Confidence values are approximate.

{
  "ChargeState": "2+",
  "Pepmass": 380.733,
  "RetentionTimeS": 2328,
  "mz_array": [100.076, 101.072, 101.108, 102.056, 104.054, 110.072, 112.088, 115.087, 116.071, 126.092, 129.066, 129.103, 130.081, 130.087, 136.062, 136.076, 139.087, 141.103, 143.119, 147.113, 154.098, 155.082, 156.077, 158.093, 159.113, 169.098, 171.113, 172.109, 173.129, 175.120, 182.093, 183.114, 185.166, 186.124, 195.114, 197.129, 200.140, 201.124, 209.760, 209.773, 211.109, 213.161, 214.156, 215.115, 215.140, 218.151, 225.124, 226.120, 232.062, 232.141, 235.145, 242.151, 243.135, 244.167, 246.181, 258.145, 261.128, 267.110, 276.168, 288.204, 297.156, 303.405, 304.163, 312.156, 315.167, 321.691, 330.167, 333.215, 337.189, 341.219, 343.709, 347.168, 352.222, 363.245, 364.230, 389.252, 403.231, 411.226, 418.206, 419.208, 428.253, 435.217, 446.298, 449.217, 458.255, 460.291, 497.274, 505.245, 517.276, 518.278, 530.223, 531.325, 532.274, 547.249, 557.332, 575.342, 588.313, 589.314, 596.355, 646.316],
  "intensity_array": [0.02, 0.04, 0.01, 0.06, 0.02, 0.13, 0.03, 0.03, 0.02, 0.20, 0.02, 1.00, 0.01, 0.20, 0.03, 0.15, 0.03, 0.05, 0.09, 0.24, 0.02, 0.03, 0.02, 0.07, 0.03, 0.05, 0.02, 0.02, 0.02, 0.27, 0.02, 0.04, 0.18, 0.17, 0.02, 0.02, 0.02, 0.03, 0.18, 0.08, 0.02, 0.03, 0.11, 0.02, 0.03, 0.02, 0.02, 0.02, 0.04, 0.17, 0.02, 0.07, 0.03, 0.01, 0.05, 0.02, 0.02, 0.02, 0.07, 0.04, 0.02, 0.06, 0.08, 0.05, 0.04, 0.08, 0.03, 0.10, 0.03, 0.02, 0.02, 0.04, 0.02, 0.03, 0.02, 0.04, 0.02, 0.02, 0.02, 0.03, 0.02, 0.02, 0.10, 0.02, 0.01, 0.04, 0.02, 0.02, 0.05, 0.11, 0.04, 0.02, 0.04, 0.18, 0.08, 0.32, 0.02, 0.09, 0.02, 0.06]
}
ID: GKEISVK
Probability correct: 99%
Mods: none
Formula: C33H61N9O11
Monoisotopic mass: 759.4491 Da
Backbone bonds with an ion: 6 of 6
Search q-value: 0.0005
Precursor neutral mass: 759.451 Da
Order taken from the database: none
Fragment ions: 101.11 -> Imm-K | 102.06 -> Imm-E | 129.10 -> y1-H2O | 130.09 -> y1-NH3 | 147.11 -> y1 | 169.10 -> b2-NH3 | 186.12 -> b2 | 215.14 -> y4-NH3^2+ | 246.18 -> y2 | 258.15 -> b5^2+ | 297.16 -> b3-H2O | 312.16 -> int EIS-H2O | 315.17 -> b3 | 330.17 -> int EIS | 333.22 -> y3 | 343.71 -> y6-NH3^2+ | 352.22 -> y6^2+ | 411.23 -> b4-NH3 | 428.25 -> b4 | 446.30 -> y4 | 497.27 -> b5-H2O | 557.33 -> y5-H2O | 575.34 -> y5

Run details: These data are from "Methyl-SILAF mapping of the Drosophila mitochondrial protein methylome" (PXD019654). The material is from Drosophila melanogaster. Enzyme: trypsin. Spectra were acquired by HCD fragmentation.